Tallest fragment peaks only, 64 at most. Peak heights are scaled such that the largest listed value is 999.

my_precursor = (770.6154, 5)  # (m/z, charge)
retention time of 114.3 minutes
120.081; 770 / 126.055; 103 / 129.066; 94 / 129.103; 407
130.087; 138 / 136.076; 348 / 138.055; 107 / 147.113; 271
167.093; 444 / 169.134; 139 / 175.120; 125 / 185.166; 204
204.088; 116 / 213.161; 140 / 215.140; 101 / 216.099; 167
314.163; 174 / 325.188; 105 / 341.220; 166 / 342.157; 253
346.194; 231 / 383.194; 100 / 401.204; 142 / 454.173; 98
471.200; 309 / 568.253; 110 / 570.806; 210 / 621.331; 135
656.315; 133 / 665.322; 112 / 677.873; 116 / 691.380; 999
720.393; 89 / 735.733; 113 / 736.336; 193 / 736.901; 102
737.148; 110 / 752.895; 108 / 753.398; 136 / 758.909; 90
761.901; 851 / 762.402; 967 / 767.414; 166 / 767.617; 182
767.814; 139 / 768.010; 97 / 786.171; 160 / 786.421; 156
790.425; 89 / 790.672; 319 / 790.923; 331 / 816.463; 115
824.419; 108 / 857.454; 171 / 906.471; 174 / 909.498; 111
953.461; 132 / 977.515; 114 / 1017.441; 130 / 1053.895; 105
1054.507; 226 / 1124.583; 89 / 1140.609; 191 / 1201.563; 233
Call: (+57.02)-HFEPPPSTITLRPQPPVHQKPSPVFASQPAAASFK
Estimated confidence: very low
Runners-up: H(+57.02)FEPPPSTITLRPQPPVHQKPSPVFASQPAAASFK (very low)
Neutral mass: 3848.041 Da
Annotated peaks for the leading candidate:
| m/z | ion |
|---|---|
| 120.081 | Imm-F |
| 129.103 | y1-H2O |
| 130.087 | y1-NH3 |
| 147.113 | y1 |
| 167.093 | a1 |
| 314.163 | a2 |
| 342.157 | b2 |
| 346.194 | y7^2+ |
| 383.194 | int(PPST) |
| 471.200 | b3 |
| 568.253 | b4 |
| 691.380 | y7 |
| 752.895 | y15^2+ |
| 753.398 | y15^2+ M+1 |
| 906.471 | y9 |
| 977.515 | y10 |
| 1124.583 | y11 |

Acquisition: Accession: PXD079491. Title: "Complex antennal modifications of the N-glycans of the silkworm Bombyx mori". The sample material stems from Bombyx mori. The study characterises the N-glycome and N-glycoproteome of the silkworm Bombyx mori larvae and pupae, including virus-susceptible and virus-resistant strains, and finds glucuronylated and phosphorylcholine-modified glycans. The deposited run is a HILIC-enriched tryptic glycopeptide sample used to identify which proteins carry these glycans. Sample conditions: extract: HILIC glycopeptide enrichment, trypsin in-solution digest. Digested with trypsin. Mass spectrometer: Q Exactive HF. Fragmentation method: HCD.